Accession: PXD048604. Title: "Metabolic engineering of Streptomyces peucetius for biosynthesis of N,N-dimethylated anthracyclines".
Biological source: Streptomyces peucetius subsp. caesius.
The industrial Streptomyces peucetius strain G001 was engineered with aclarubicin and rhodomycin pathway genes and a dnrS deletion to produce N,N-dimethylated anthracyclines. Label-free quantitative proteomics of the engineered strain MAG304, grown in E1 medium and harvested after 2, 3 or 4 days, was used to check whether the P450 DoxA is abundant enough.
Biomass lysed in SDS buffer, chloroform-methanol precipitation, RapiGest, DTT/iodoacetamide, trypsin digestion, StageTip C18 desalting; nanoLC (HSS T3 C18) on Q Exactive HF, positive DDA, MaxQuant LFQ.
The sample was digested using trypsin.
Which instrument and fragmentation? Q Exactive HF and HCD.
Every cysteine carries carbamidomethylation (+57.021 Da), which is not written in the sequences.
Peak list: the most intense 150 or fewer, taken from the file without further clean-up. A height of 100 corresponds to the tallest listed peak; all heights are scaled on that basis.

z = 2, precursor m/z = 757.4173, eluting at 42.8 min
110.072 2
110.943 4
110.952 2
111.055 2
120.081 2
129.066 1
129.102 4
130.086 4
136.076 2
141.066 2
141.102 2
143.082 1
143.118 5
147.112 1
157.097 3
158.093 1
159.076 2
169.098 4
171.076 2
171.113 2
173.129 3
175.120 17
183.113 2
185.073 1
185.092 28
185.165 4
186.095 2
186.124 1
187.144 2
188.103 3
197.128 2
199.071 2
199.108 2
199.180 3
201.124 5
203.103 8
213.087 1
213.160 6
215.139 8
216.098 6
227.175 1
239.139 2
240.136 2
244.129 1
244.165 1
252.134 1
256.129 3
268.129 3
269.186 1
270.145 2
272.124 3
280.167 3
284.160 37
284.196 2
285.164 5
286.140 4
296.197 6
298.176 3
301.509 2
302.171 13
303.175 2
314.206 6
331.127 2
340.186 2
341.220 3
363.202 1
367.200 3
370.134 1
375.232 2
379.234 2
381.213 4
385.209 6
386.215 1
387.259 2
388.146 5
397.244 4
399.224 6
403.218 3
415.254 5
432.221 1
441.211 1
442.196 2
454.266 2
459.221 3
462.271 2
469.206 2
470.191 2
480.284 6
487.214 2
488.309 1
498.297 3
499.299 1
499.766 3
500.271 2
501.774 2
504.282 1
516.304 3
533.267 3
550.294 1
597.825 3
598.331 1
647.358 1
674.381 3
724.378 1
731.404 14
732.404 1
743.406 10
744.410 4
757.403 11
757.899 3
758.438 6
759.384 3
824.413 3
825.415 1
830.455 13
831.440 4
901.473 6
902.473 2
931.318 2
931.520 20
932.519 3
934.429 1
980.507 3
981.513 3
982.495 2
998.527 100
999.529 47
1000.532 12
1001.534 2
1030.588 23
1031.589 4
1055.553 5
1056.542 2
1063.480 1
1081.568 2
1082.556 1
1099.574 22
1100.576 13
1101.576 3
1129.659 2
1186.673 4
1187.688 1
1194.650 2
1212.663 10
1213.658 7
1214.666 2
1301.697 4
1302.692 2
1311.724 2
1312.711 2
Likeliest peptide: TTVLTPASPLTAADR 99%
PTMs: none; Formula: C65H112N18O23; Monoisotopic mass: 1512.8148 Da; Matched intensity: 64%; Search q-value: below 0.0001; From protein: DUF7455 domain-containing protein (OGH68_27805, A0ABY6ID09); Position in protein: 2-16; Observed mass: 1512.820 Da; Residues whose order the peaks leave open: A7-S8, P9-L10, A12-D14
Fragment assignments: 141.066 (internal AS-H2O), 141.102 (internal PA-CO), 143.082 (internal AA), 158.093 (y1-NH3), 159.076 (internal AS), 169.098 (internal PA), 171.113 (internal TP-CO), 173.129 (internal TV-CO), 175.120 (y1), 183.113 (internal TV-H2O), 185.092 (b2-H2O), 185.165 (internal VL-CO), 186.095 (b2-H2O M+1), 187.144 (internal LT-CO), 197.128 (internal LT-H2O), 199.108 (internal TP), 201.124 (internal TV), 203.103 (b2), 213.160 (internal VL), 215.139 (internal LT), 244.129 (internal TAA), 252.134 (internal TPA-H2O), 256.129 (internal PAS), 270.145 (internal TPA), 280.167 (internal SPL-H2O), 284.160 (b3-H2O), 285.164 (b3-H2O M+1), 296.197 (internal TVL-H2O), 298.176 (internal SPL), 302.171 (b3), 303.175 (b3 M+1), 314.206 (internal TVL), 363.202 (y7-H2O(2+)), 387.259 (a4), 397.244 (b4-H2O), 399.224 (internal SPLT), 415.254 (b4), 432.221 (y4), 454.266 (internal PLTAA), 488.309 (a5), 498.297 (b5-H2O), 499.299 (b5-H2O M+1), 499.766 (y10(2+)), 500.271 (y10(2+) M+1), 516.304 (b5), 533.267 (y5), 550.294 (y11(2+)), 597.825 (y12-H2O(2+)), 598.331 (y12-H2O(2+) M+1), 647.358 (y13-H2O(2+)), 743.406 (y7), 744.410 (y7 M+1), 901.473 (y9), 902.473 (y9 M+1), 980.507 (y10-H2O), 981.513 (y10-H2O M+1), 998.527 (y10), 999.529 (y10 M+1), 1000.532 (y10 M+2), 1001.534 (y10 M+3), 1081.568 (y11-H2O), 1082.556 (y11-NH3), 1099.574 (y11), 1100.576 (y11 M+1), 1101.576 (y11 M+2), 1194.650 (y12-H2O), 1212.663 (y12), 1213.658 (y12 M+1), 1214.666 (y12 M+2), 1311.724 (y13)